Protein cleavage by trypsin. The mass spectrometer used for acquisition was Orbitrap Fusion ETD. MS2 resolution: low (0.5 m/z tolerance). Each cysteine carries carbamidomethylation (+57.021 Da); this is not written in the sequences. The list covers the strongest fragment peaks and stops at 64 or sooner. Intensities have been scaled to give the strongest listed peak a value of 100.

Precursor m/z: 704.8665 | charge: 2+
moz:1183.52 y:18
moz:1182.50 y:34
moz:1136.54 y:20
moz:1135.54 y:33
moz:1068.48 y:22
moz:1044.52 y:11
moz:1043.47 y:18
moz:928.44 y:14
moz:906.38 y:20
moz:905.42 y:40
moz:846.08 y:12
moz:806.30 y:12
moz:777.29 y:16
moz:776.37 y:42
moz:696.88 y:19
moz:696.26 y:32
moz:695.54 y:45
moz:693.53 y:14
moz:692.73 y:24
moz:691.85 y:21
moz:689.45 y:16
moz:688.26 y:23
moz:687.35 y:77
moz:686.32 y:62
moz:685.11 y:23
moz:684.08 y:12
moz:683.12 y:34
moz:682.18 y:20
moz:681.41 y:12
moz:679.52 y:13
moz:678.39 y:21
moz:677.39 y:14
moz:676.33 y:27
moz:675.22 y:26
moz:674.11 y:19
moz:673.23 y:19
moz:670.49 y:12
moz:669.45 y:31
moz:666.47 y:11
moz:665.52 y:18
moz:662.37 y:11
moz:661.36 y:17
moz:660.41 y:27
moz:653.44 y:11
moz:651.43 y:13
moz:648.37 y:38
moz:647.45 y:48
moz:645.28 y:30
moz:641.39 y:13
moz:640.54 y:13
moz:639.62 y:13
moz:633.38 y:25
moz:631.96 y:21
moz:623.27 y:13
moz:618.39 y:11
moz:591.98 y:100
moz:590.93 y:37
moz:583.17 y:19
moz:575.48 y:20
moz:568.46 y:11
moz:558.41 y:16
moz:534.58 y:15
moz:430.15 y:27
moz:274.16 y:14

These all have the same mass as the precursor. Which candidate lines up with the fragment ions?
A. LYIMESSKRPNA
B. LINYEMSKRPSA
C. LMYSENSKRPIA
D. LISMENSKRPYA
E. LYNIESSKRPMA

Answer: B
b and y ions matched: 2 for A, 15 for B, 3 for C, 5 for D and 6 for E.

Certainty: 99%
Annotated peaks: 274.16 y3; 430.15 y4; 558.41 y5; 591.98 y10^2; 633.38 b5; 645.28 y6; 695.54 parent-H2O^2; 776.37 y7; 777.29 y7 13C; 905.42 y8; 906.38 y8 13C; 1068.48 y9; 1135.54 b9; 1136.54 b9 13C; 1182.50 y10; 1183.52 y10 13C